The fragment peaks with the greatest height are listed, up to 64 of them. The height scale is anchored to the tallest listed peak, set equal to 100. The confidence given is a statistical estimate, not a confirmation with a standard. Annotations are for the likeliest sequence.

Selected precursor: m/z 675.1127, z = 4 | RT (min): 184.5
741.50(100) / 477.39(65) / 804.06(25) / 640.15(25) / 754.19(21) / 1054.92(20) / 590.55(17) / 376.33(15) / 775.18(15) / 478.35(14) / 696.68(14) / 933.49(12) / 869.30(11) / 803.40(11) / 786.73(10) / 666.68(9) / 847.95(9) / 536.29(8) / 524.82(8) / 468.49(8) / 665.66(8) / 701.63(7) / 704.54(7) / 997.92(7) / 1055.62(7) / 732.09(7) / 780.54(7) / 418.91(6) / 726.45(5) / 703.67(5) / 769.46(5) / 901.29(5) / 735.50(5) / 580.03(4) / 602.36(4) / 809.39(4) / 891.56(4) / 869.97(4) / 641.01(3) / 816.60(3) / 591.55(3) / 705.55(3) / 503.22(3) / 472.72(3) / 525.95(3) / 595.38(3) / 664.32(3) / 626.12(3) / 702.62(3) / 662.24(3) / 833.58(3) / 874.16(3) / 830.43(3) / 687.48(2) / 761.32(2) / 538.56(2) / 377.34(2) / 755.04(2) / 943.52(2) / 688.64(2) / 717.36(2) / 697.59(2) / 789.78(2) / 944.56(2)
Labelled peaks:
477.39	y2
640.15	b9^2+
754.19	b11^2+
1054.92	b16^2+
590.55	y3
376.33	y1
478.35	y2 iso1
696.68	b10^2+
869.30	b13^2+
803.40	b12^2+
704.54	y4
591.55	y3 iso1
705.55	y4 iso1
833.58	y5
377.34	y1 iso1
Possible identities:
1) [TMT6plex]-HVQNQVDEVIDVMQENITK[TMT6plex], 0.99
Modifications: a TMT 6/10/11-plex tag on the N-terminus and a TMT 6/10/11-plex tag on K19; Elemental formula: C110[13C]8H195N29[15N]2O38S; Theoretical neutral mass: 2696.4209 Da; Intensity explained: 39%; Protein match: Vesicle-associated membrane protein 4 (VAMP4, O75379); Residues: 55-73; Species: Homo sapiens

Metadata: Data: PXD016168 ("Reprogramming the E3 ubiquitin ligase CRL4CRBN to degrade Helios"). Sample from Homo sapiens. Sample details: run type: fraction series; strain: Jurkat; material: cells; health: T-cell acute lymphoblastic leukemia cell line; time: 4 hours; tmt channels: vehicle (DMSO) x3, ALV1 1 µM, ALV2 1 µM; fraction: 14. The sample was digested using trypsin. The fragmentation method was CID, and the measurements were made on Orbitrap Fusion Lumos. The fragment scans are low resolution (about ±0.5 m/z).